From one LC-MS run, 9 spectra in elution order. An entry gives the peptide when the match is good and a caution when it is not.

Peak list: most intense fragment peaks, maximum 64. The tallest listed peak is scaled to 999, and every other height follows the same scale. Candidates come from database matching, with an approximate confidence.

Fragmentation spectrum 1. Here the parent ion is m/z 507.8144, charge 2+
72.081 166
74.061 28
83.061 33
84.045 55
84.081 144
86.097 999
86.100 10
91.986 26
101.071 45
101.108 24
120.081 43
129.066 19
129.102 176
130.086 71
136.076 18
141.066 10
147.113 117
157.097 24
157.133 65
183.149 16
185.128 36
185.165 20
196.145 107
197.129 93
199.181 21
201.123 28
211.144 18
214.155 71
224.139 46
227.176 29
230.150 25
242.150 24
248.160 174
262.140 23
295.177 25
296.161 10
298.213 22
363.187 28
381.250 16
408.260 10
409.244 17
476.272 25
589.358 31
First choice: QLAILLDTK
Est. probability: 0.99
Molecular formula: C46H83N11O14
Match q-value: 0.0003
Peak labels:
immonium L/I	86.097
y1-H2O	129.102
y2	248.160
immonium K-NH3	84.081
y1	147.113
y1-NH3	130.086
a2	214.155
LA-CO internal	157.133
immonium Q-NH3	84.045
b2-H2O	224.139
a1	101.071
LA internal	185.128
y5	589.358
IL internal	227.176
y3	363.187
immonium T	74.061
y4	476.272
y2-H2O	230.150
immonium K	101.108
b2	242.150
LAI internal	298.213
IL-CO internal	199.181
b4-NH3	409.244
b4-H2O	408.260
b3-NH3	296.161

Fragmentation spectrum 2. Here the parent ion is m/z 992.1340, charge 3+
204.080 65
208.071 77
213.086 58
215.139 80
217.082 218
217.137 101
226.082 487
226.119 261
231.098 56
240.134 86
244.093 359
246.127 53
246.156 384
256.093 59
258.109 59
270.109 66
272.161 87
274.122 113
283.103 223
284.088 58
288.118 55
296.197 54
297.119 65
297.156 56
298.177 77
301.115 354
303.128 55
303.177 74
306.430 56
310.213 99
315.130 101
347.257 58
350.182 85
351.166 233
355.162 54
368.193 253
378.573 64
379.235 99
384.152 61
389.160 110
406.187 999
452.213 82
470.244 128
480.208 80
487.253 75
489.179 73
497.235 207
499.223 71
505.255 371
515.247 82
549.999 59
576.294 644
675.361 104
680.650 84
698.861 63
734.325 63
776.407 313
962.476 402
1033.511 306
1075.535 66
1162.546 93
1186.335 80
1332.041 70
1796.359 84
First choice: ENGLTPVLC(cam)IGESEAQNEAGETVAVC(cam)AR
Est. probability: 0.90
Molecular formula: C121H200N36O47S2
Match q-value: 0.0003
Peak labels:
y3	406.187
y5	576.294
b2-H2O	226.082
y9	962.476
y2	246.156
y4	505.255
b2	244.093
b3	301.115
y7	776.407
y10	1033.511
b3-H2O	283.103
ES internal	217.082
b5-H2O	497.235
PVLC(cam) internal	470.244
LC(cam) internal	274.122
y3-NH3	389.160
y6	675.361
NEA internal	315.130
PVL internal	310.213
y11	1162.546
GLT internal	272.161
b5	515.247
LT internal	215.139
TPV internal	298.177
a5	487.253
SEA-H2O internal	270.109
NEA-H2O internal	297.119
EAG internal	258.109
b3-NH3	284.088
ET-H2O internal	213.086
ET internal	231.098
SEA internal	288.118
LC(cam)-CO internal	246.127

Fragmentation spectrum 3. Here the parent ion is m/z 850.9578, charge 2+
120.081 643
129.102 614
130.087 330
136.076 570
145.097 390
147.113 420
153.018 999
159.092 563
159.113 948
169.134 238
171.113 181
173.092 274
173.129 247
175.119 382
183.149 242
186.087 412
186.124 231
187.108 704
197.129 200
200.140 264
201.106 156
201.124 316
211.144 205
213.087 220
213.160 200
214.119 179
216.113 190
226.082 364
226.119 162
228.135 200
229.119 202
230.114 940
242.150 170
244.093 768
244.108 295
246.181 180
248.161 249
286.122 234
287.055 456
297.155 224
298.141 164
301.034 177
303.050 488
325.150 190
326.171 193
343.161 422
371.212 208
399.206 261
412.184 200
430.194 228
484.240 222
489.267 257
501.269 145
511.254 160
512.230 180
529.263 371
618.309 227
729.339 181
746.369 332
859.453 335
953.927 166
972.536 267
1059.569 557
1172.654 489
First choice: SVENVLSLIQENEVK
Est. probability: 0.99
Molecular formula: C73H125N19O27
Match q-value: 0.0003
Peak labels:
a2	159.113
b2	187.108
y1-H2O	129.102
y9	1059.569
y10	1172.654
VEN internal	343.161
y1	147.113
b5	529.263
y7	859.453
y6	746.369
y1-NH3	130.087
y8	972.536
y4	489.267
b4	430.194
y5	618.309
b4-H2O	412.184
VEN-H2O internal	325.150
y6-NH3	729.339
b5-NH3	512.230
y2	246.181
b3-H2O	298.141
b5-H2O	511.254
a5	501.269

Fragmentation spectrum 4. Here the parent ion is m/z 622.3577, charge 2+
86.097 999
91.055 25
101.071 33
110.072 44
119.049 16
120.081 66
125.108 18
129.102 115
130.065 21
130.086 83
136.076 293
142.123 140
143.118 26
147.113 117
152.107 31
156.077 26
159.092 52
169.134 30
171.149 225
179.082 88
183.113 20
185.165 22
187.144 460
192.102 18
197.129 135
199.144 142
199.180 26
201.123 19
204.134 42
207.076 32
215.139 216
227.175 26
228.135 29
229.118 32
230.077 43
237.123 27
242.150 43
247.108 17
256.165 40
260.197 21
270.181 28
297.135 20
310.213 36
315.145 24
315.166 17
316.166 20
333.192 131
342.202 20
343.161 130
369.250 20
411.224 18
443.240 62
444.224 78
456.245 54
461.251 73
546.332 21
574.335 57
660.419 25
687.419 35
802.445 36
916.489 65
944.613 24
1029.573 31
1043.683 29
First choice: ITINDLIQWK
Est. probability: 0.99
Molecular formula: C58H94N14O16
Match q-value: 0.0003
Peak labels:
immonium L/I	86.097
a2	187.144
b2	215.139
b2-H2O	197.129
y2	333.192
IND internal	343.161
y1	147.113
y1-H2O	129.102
y1-NH3	130.086
y3-NH3	444.224
y3	461.251
y7	916.489
y3-H2O	443.240
y4	574.335
INDL internal	456.245
immonium W	159.092
ND internal	230.077
IQ internal	242.150
y6	802.445
b3-H2O	310.213
y5	687.419
immonium Q	101.071
DL internal	229.118
y8	1029.573
IN internal	228.135
LI internal	227.175
LI-CO internal	199.180
QW internal	315.145
DLI internal	342.202
y2-NH3	316.166
DL-CO internal	201.123

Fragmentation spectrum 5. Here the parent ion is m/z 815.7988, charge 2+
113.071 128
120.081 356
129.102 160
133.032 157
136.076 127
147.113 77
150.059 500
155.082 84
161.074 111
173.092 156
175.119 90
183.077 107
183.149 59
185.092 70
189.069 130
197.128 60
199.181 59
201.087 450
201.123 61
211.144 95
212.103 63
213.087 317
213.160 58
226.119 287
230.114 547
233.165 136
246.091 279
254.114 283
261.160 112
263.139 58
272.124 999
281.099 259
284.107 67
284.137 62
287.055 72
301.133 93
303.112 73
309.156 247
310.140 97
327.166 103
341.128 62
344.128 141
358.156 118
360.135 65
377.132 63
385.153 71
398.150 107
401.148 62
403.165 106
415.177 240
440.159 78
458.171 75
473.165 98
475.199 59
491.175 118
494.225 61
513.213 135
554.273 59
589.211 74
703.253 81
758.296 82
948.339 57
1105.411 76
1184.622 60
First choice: EAAMPDMGGMGGMGGMM
Est. probability: 0.90
Molecular formula: C62H103N17O22S6
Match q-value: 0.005
Peak labels:
b3	272.124
y1	150.059
b2	201.087
b3-H2O	254.114
MGG internal	246.091
y2	281.099
a2	173.092
MPD internal	344.128
b2-H2O	183.077
b4	403.165
b12	1105.411
PDMGG internal	458.171
PDMGGM internal	589.211
GGMG internal	303.112
b4-H2O	385.153
y4-H2O	377.132
PDMG internal	401.148

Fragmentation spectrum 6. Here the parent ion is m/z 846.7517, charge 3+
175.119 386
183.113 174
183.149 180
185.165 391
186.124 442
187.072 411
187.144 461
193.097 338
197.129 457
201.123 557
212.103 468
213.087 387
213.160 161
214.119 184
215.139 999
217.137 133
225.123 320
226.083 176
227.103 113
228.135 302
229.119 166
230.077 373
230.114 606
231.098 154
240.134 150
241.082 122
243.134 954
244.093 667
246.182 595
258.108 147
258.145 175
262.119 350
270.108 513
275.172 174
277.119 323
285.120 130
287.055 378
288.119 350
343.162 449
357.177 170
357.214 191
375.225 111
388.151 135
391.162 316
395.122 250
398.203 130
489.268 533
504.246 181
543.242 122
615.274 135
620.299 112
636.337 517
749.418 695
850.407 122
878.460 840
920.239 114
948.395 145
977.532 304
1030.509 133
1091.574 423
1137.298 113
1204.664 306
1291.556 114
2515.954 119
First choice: LENGEEFEVGTELNVELFNEVK
Est. probability: 0.99
Molecular formula: C112H172N26O41
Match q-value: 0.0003
Peak labels:
a2	215.139
b2	243.134
y7	878.460
y6	749.418
y2	246.182
y4	489.268
y5	636.337
GTE-H2O internal	270.108
NVE internal	343.162
y9	1091.574
GTE internal	288.119
b2-H2O	225.123
FNE internal	391.162
y10	1204.664
y8	977.532
y3-H2O	357.214
ELFN internal	504.246
VGT internal	258.145
b3	357.177
VGT-H2O internal	240.134
b8	948.395
b5	543.242
y3	375.225

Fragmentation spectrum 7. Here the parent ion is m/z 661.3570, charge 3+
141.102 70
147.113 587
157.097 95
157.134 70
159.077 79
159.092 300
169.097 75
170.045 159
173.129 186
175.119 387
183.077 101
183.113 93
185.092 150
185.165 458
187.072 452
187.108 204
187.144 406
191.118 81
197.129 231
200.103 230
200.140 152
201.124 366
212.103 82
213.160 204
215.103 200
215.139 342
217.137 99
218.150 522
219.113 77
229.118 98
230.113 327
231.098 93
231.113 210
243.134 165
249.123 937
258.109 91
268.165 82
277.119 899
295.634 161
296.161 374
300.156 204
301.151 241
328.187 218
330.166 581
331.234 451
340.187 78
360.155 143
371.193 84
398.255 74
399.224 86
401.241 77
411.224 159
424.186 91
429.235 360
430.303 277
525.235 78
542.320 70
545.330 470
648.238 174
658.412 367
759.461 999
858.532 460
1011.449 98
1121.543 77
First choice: FEFTTQAGELVTLDVLAK
Est. probability: 0.99
Molecular formula: C91H144N20O29
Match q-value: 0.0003
Peak labels:
y7	759.461
a2	249.123
b2	277.119
y1	147.113
TLD internal	330.166
y2	218.150
y5	545.330
y8	858.532
LV-CO internal	185.165
GE internal	187.072
y3	331.234
TL-CO internal	187.144
y6	658.412
y2-NH3	201.124
VTLD internal	429.235
TL internal	215.139
TQ internal	230.113
y4	430.303
TQA internal	301.151
TL-H2O internal	197.129
QA internal	200.103
LDV internal	328.187
LV internal	213.160
DV-CO internal	187.108
GEL internal	300.156
DV internal	215.103
EL internal	243.134
y2-H2O	200.140
b9	1011.449
LD internal	229.118
b3	424.186
AGE internal	258.109
GELV internal	399.224
AGEL internal	371.193
TQ-H2O internal	212.103
GE-CO internal	159.077
b4	525.235
y10-NH3^2	542.320

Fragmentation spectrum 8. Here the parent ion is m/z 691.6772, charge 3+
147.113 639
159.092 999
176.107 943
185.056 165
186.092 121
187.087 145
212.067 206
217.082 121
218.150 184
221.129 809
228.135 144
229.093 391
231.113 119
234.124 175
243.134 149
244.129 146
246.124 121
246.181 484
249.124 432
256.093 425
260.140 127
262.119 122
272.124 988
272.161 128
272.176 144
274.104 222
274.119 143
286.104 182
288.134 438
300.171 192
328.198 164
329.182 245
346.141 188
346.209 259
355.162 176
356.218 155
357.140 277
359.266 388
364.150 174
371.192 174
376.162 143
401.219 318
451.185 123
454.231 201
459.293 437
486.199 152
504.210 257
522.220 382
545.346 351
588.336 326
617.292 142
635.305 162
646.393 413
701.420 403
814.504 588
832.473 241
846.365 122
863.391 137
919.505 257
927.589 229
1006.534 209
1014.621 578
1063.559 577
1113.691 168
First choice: FTDSAINNFGSSWTWLVK
Est. probability: 0.99
Molecular formula: C97H137N23O28
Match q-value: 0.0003
Peak labels:
immonium W	159.092
a2	221.129
y1	147.113
y9	1063.559
y2	246.181
WT internal	288.134
b2	249.124
DSA-H2O internal	256.093
y5	646.393
NN internal	229.093
y3	359.266
b5	522.220
y4	545.346
TWL internal	401.219
y7	919.505
b5-H2O	504.210
y6	832.473
DSA internal	274.104
y8	1006.534
WL internal	300.171
b3-H2O	346.141
NF-CO internal	234.124
b3	364.150
b6	635.305
WL-CO internal	272.176
IN internal	228.135
NNF internal	376.162
SW internal	274.119
b6-H2O	617.292
b8	863.391
SAI internal	272.161
WT-CO internal	260.140
b4	451.185
b8-NH3	846.365
NF internal	262.119
TD internal	217.082
SW-CO internal	246.124
b2-H2O	231.113

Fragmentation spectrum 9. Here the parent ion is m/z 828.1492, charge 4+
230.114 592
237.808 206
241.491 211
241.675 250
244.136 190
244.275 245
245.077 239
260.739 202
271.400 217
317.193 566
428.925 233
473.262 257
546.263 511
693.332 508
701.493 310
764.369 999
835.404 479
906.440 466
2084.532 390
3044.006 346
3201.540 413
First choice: RVEIDESLMEDDKEMLEDLIAAAFNDAAR
Est. probability: 0.60
Close rivals: another sequence or form (confidence 0.40)
Peak labels:
y7	764.369
y3	317.193
y5	546.263
y6	693.332
y8	835.404
y9	906.440
DE internal	245.077

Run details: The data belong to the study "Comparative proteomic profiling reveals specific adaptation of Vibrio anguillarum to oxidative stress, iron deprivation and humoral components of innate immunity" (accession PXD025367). The sample comes from Vibrio anguillarum. The study examines how the fish pathogen Vibrio anguillarum adapts its proteome to conditions mimicking vibriosis: growth phase, oxidative stress, iron limitation and exposure to salmon serum (complement). Cell pellets and secretomes were profiled by label-free proteomics. Proteins were digested with trypsin. The instrument was Q Exactive, and the fragmentation method was HCD.